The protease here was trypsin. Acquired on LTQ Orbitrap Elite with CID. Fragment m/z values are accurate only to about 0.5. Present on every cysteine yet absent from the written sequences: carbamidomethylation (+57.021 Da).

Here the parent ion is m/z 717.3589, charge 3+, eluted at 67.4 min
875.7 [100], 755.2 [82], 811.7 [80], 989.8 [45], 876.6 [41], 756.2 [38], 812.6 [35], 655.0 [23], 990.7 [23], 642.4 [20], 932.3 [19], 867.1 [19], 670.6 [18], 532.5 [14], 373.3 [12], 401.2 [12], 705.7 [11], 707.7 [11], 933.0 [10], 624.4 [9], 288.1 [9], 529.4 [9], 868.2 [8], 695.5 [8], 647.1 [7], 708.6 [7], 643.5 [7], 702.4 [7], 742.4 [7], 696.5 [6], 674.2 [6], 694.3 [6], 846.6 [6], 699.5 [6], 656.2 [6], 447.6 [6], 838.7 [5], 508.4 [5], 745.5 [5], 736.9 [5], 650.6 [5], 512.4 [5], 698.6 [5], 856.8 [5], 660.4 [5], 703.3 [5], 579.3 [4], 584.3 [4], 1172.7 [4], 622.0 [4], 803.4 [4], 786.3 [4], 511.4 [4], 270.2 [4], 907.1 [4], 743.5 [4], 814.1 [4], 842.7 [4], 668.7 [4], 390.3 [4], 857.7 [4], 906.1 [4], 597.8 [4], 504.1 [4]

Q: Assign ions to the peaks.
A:
532.5: y9++
597.8: y10++
655.0: y11++
755.2: y13++
811.7: y14++
875.7: y15++
932.3: y16++
989.8: y17++
288.1: b3
401.2: b4
529.4: b5
642.4: b6
270.2: b3-H2O
511.4: b5-H2O
624.4: b6-H2O
695.5: b7-H2O
373.3: a4
643.5: b6 isotope

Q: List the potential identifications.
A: ATDIQLAENMGINGLRYDR
Probability correct: 0.99

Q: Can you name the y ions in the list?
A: y9, y10, y11, y13, y14, y15, y16 and y17.

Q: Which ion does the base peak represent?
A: The identity of the m/z 875.7 peak is y15++: the last 15 residues (QLAENMGINGLRYDR), charge 2+.

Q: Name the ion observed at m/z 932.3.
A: m/z 932.3 is y16++: the last 16 residues (IQLAENMGINGLRYDR), charge 2+.

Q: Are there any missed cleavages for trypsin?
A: Total missed: 1 (after R16).